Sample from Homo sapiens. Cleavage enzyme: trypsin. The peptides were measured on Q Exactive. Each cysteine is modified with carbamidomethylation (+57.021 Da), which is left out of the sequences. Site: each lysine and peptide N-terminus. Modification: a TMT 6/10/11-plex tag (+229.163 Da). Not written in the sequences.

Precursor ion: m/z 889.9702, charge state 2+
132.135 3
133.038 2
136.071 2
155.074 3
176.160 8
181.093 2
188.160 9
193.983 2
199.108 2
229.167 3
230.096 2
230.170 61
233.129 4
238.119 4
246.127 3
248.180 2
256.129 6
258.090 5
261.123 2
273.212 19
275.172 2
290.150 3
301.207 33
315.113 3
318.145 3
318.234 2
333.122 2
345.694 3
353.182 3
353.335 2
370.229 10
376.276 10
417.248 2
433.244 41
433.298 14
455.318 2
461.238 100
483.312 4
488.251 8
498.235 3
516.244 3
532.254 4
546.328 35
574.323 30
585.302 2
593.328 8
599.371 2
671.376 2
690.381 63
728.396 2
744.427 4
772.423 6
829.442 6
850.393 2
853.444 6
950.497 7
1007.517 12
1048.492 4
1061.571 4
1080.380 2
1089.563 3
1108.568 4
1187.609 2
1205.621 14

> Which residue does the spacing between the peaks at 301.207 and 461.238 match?
Peak-to-peak difference 160.031; matches cysteine (C) with carbamidomethylation, residue mass 160.031.

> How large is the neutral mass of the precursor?
That works out to 1777.926 Da: (m/z − 1.00728) × 2.

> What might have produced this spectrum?
ACIPTGPYPCGK [high, 99%]

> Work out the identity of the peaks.
199.108 is internal-PT, 230.096 is internal-PC-28, 230.170 is whole tag, 233.129 is internal-PY-28, 238.119 is internal-PTG-18, 256.129 is internal-PTG, 258.090 is internal-PC, 261.123 is internal-PY, 273.212 is a1, 301.207 is b1, 315.113 is internal-PCG, 318.145 is internal-GPY, 353.182 is internal-PTGP, 376.276 is y1, 433.244 is a2, 433.298 is y2, 461.238 is b2, 516.244 is internal-PTGPY, 546.328 is a3, 574.323 is b3, 593.328 is y3, 671.376 is b4, 690.381 is y4, 744.427 is a5, 772.423 is b5, 829.442 is b6, 853.444 is y5, 950.497 is y6, 1007.517 is y7, 1061.571 is a8, 1089.563 is b8, 1108.568 is y8, 1187.609 is y9-18, 1205.621 is y9

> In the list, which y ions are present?
y1, y2, y3, y4, y5, y6, y7, y8 and y9.

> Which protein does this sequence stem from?
Coagulation factor X (F10, P00742), residues 163 to 174.

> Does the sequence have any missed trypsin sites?
The peptide contains none.

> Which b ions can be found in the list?
b1, b2, b3, b4, b5, b6 and b8.